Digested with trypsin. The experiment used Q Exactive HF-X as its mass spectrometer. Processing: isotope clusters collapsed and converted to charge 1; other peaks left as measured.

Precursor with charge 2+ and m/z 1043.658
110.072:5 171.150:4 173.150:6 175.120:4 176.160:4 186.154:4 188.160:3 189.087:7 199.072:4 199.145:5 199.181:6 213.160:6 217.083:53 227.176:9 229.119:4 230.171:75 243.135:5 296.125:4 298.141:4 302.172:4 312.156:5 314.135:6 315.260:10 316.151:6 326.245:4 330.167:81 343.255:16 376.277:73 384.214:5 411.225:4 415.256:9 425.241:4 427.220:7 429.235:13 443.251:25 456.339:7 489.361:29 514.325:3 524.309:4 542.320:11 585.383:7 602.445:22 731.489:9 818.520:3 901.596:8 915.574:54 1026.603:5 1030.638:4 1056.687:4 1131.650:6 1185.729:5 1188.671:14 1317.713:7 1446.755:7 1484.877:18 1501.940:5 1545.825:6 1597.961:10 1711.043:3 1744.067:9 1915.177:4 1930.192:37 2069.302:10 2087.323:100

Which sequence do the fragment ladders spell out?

The precursor at m/z 1043.658 with charge 2+ has a neutral mass of 2085.301 Da.

Beginning at water plus a proton (19.018), read the y ions from the C-terminus:
y1 376.277: +357.259 = K(+229.16)
y2 489.361: +113.084 = L/I
y3 602.445: +113.084 = L/I
y4 731.489: +129.044 = E
y6 901.596: +170.107 = perhaps A + V, or G + L/I (order unknown)
y7 1030.638: +129.042 = E
y9 1501.940: +471.302 = perhaps K(+229.16) + N (order unknown)
y11 1744.067: +242.127 = perhaps E + L/I (order unknown)
Final y -> MH+: 342.24 = L/I with the terminal +229.16

Here is the b series, read from the N-terminus and starting from a proton (1.007):
b1 343.255: +342.248 = L/I with the terminal +229.16
b2 456.339: +113.084 = L/I
b3 585.383: +129.044 = E
b5 1056.687: +471.304 = perhaps K(+229.16) + N (order unknown)
b6 1185.729: +129.042 = E
b? 1484.877: +299.148 = perhaps L/I + W (order unknown)
b? 1597.961: +113.084 = L/I
b? 1711.043: +113.082 = L/I
The whole peptide (MH+ - H2O) lies 357.26 above the last b ion, matching K(+229.16)

These singly charged ions give only part of the sequence: (tmt)-LLE{471.304}E{170.107}ELLK(tmt). L is written for L/I.

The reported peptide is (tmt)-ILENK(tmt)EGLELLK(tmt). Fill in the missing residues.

The gap of 471.304 is NK(tmt), calculated 471.301.
The gap of 170.107 is GL, calculated 170.106.
Its calculated mass is 2085.302 Da, and the precursor gives 2085.301.

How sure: almost certain, 99%
Labelled peaks: 230.17 -> cleaved tag, 315.26 -> a1, 343.26 -> b1, 376.28 -> y1, 456.34 -> b2, 489.36 -> y2, 585.38 -> b3, 602.45 -> y3, 731.49 -> y4, 901.60 -> y6, 1030.64 -> y7, 1056.69 -> b5, 1185.73 -> b6, 1484.88 -> b9, 1501.94 -> y9, 1597.96 -> b10, 1711.04 -> b11, 1744.07 -> y11